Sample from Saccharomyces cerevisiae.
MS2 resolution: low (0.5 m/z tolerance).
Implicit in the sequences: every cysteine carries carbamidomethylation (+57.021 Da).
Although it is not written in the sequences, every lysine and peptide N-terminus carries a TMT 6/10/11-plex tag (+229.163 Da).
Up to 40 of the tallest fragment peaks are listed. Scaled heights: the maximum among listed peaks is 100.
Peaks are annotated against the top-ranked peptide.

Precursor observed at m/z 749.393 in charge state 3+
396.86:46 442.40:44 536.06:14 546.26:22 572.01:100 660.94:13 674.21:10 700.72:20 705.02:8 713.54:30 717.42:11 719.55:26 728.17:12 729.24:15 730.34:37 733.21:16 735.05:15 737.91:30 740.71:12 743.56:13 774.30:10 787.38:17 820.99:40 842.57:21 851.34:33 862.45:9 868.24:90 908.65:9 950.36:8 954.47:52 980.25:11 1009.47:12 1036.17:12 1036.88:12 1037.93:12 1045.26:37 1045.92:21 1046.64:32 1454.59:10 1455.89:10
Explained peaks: 396.86 y_4 2+ | 730.34 y_10 2+ | 851.34 y_12 2+ +QL | 908.65 y_13 2+ +D | 546.26 b_3 +NSD | 674.21 b_4 +Q | 787.38 b_5 +L | 950.36 b_6 +Y | 1454.59 b_11 | 728.17 b_11 2+ | 980.25 b_13 2+ +FK | 1036.88 b_14 2+ +I | 743.56 p-H2O 3+
Possible peptides:
- NSDQLYASCADFKIR (99%)
Modifications: only the fixed ones
Matched intensity: 25%
Cleavages seen: 8 of 14